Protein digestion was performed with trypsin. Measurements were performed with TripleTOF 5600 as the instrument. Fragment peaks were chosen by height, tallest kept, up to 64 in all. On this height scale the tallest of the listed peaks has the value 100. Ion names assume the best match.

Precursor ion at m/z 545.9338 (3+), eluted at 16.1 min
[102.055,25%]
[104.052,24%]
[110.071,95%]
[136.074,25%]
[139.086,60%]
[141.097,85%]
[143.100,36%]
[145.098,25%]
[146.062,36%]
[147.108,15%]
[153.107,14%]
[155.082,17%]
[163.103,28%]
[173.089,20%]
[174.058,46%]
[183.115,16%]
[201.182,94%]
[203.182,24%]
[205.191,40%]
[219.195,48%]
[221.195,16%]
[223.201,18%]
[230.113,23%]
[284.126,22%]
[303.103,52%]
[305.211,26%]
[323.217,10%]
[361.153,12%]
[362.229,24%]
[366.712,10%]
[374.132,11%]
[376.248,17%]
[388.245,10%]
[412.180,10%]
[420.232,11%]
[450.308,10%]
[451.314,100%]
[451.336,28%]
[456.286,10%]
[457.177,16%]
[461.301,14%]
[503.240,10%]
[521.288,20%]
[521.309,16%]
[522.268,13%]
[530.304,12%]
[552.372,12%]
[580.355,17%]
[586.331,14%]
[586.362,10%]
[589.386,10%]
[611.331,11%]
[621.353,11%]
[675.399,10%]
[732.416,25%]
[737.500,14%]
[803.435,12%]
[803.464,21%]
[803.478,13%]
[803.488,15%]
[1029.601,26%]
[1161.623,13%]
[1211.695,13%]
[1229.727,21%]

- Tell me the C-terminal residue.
  K, that is, lysine.

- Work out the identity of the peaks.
  451.314 [y1 +K[iTRAQ8plex]]; 675.399 [y3 +SH]; 732.416 [y4 +G]; 366.712 [y4^2+]; 803.464 [y5 +A]; 1161.623 [y9]; 174.058 [b1 +[Acetyl]-M]; 303.103 [b2 +E]; 374.132 [b3 +A]; 457.177 [b4-H2O]; 146.062 [a1]; 230.113 [int. TAG]; 361.153 [int. TAGM]; 102.055 [imm(E)]; 104.052 [imm(M)]; 110.071 [imm(H)]; 305.211 [whole tag]

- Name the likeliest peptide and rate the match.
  {"[Acetyl]-MEATAGMVAGSHK[iTRAQ8plex]": "99%"}